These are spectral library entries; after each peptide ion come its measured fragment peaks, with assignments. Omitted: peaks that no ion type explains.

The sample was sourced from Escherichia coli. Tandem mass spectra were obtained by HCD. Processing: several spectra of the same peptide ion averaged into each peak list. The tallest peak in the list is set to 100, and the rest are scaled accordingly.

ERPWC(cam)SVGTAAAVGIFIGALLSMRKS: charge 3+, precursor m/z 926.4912
<pre>
228.133 = 5 [int(AVG)]
269.124 = 6 [b2-NH3]
286.150 = 10 [b2]
390.248 = 5 [y3]
481.776 = 6 [y9^2]
521.288 = 7 [y4]
538.315 = 5 [y10^2]
563.757 = 13 [b10-H2O^2]
572.764 = 11 [b10^2]
599.269 = 7 [b11-H2O^2]
611.853 = 8 [y11^2]
634.794 = 8 [b12-H2O^2]
643.800 = 27 [b12^2]
696.901 = 6 [y13^2]
712.841 = 9 [b14-H2O^2]
721.401 = 28 [y6]
721.844 = 26 [b14^2]
722.334 = 18 [b14^2+i]
778.380 = 9 [b15^2]
834.487 = 19 [y7]
851.920 = 5 [b16^2]
905.522 = 20 [y8]
915.408 = 7 [b7]
962.544 = 100 [y9]
1075.630 = 47 [y10]
1144.513 = 8 [b10]
1215.567 = 11 [b11]
1222.697 = 59 [y11]
1286.593 = 27 [b12]
1335.772 = 10 [y12]
1336.792 = 6 [y12+i]
1385.663 = 14 [b13]
1392.804 = 40 [y13]
1442.683 = 30 [b14]
1491.880 = 10 [y14]
1555.766 = 14 [b15]
1702.850 = 6 [b16]
</pre>
Estimated confidence: confident

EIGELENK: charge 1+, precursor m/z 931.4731
<pre>
84.045 = 5 [imm E-H2O]
84.081 = 10 [imm K-NH3]
86.097 = 38 [imm L/I]
102.055 = 31 [a1]
129.102 = 62 [y1-H2O]
147.113 = 21 [y1]
187.071 = 85 [int(GE)]
215.139 = 27 [a2]
261.155 = 100 [y2]
372.185 = 44 [y3-H2O]
390.199 = 51 [y3]
401.205 = 7 [a4]
411.185 = 57 [b4-H2O]
413.244 = 6 [int(IGEL)]
429.199 = 38 [b4]
503.282 = 44 [y4]
514.287 = 17 [a5]
524.275 = 8 [b5-H2O]
542.281 = 10 [b5]
632.327 = 7 [y5]
671.323 = 8 [b6]
689.344 = 40 [y6]
913.459 = 31 [precursor-H2O]
</pre>
Estimated confidence: confident

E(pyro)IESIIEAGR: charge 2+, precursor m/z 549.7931
<pre>
84.045 = 11 [a1]
86.097 = 100 [imm L/I]
102.056 = 16 [imm E]
175.120 = 9 [y1]
197.129 = 21 [a2]
225.124 = 16 [b2]
232.141 = 6 [y2]
303.178 = 16 [y3]
354.168 = 10 [b3]
423.188 = 18 [b4-H2O]
432.221 = 29 [y4]
441.199 = 10 [b4]
536.274 = 7 [b5-H2O]
545.306 = 57 [y5]
658.390 = 11 [y6]
745.423 = 14 [y7]
</pre>
Estimated confidence: confident

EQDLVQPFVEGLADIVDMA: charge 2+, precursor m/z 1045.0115
<pre>
219.079 = 23 [int(DM-CO)]
221.095 = 33 [y2]
240.098 = 21 [b2-H2O]
244.093 = 10 [int(QD)]
247.074 = 21 [int(DM)]
258.108 = 20 [b2]
344.197 = 14 [int(PFV)]
355.124 = 67 [b3-H2O]
373.136 = 33 [b3]
443.217 = 15 [int(DIVD)]
458.227 = 15 [a4]
468.208 = 64 [b4-H2O]
473.240 = 18 [int(PFVE)]
486.219 = 64 [b4]
530.264 = 13 [y5-H2O]
557.292 = 18 [a5]
567.276 = 40 [b5-H2O]
585.287 = 52 [b5]
643.343 = 24 [int(PFVEGL)]
695.338 = 12 [b6-H2O]
696.330 = 11 [b6-H2O+i]
713.346 = 49 [b6]
829.409 = 100 [y8-H2O]
939.463 = 14 [b8-H2O]
957.465 = 26 [b8]
1185.581 = 14 [b10]
1242.610 = 16 [b11]
1541.746 = 15 [b14]
</pre>
Estimated confidence: confident

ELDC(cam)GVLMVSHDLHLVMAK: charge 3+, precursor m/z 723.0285
<pre>
200.139 = 6 [y2-H2O]
201.123 = 7 [y2-NH3]
215.139 = 100 [a2]
217.137 = 9 [int(LM-CO)]
218.059 = 8 [int(C(cam)G)]
218.150 = 24 [y2]
225.123 = 36 [b2-H2O]
243.134 = 13 [b2]
245.132 = 13 [int(LM)]
248.070 = 4 [int(DC(cam)-CO)]
270.181 = 15 [int(GVL)]
276.065 = 16 [int(DC(cam))]
317.128 = 22 [int(C(cam)GV)]
333.086 = 21 [int(DC(cam)G)]
340.150 = 33 [b3-H2O]
349.190 = 41 [y3]
401.222 = 5 [int(GVLM)]
432.155 = 12 [int(DC(cam)GV)]
448.259 = 21 [y4]
500.180 = 5 [b4-H2O]
532.289 = 10 [y9^2]
557.202 = 14 [b5-H2O]
561.342 = 12 [y5]
575.805 = 12 [y10^2]
625.340 = 12 [y11^2]
656.270 = 8 [b6-H2O]
690.859 = 14 [y12^2]
698.400 = 11 [y6]
747.402 = 24 [y13^2]
811.483 = 11 [y7]
825.447 = 15 [y15^2]
905.463 = 9 [y16^2]
926.512 = 15 [y8]
962.973 = 10 [y17^2]
1046.545 = 5 [y9-NH3]
1063.570 = 14 [y9]
1150.603 = 32 [y10]
1249.672 = 17 [y11]
1380.709 = 11 [y12]
1493.790 = 6 [y13]
</pre>
Estimated confidence: confident

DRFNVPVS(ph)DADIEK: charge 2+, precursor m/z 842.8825
<pre>
120.081 = 2 [imm F]
129.102 = 16 [y1-H2O]
130.086 = 11 [y1-NH3]
147.113 = 21 [y1]
243.134 = 2 [int(IE)]
255.109 = 3 [b2-NH3]
258.145 = 16 [y2-H2O]
272.135 = 3 [b2]
276.155 = 16 [y2]
389.239 = 11 [y3]
504.266 = 4 [y4]
516.219 = 2 [b4-NH3]
533.246 = 4 [b4]
575.303 = 11 [y5]
599.777 = 4 [b11-H3PO4^2]
604.320 = 15 [a5]
632.315 = 33 [b5]
665.217 = 2 [int(PVS(ph)DAD)]
690.330 = 2 [y6]
736.380 = 10 [y13-H3PO4^2]
759.351 = 3 [y7-H3PO4]
793.894 = 100 [precursor-H3PO4^2]
828.436 = 4 [b7]
897.456 = 4 [b8-H3PO4]
955.473 = 18 [y9-H3PO4]
1012.484 = 14 [b9-H3PO4]
1053.449 = 2 [y9]
1083.521 = 4 [b10-H3PO4]
1198.549 = 32 [b11-H3PO4]
1296.526 = 3 [b11]
1311.633 = 8 [b12-H3PO4]
1440.675 = 11 [b13-H3PO4]
</pre>
Estimated confidence: confident